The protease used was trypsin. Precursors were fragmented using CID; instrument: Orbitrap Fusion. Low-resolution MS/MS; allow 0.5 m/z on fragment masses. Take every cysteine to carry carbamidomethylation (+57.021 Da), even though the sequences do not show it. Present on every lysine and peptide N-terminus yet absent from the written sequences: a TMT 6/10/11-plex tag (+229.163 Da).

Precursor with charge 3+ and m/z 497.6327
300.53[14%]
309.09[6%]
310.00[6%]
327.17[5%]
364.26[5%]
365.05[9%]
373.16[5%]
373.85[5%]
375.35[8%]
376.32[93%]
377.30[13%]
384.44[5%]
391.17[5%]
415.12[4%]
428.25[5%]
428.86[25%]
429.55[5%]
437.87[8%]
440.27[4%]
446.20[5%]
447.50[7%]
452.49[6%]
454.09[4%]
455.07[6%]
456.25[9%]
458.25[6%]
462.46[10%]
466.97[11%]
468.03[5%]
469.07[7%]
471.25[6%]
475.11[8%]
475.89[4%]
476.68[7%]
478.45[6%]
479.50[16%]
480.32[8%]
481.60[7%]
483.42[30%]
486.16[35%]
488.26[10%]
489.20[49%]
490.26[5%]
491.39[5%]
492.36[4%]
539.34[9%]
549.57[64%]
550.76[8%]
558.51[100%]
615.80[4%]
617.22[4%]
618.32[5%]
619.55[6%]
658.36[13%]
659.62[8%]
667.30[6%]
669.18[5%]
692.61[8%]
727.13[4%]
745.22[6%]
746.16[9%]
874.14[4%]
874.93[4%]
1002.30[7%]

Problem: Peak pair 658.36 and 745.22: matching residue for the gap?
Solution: Measured gap 86.86 versus residue mass 87.03: a match to serine (S).

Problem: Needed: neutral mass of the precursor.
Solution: Taking the proton mass 1.00728 off the m/z and then multiplying by 3 gives 1489.876 Da.

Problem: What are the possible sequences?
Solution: LSDLSEQLK (0.99)

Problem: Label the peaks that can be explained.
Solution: 376.32: y1, 377.30: y1 iso1, 428.86: b6-H2O(2+), 437.87: b6(2+), 489.20: y2, 490.26: y2 iso1, 549.57: b8-H2O(2+), 558.51: b8(2+), 617.22: y3, 658.36: b4, 745.22: b5, 746.16: y4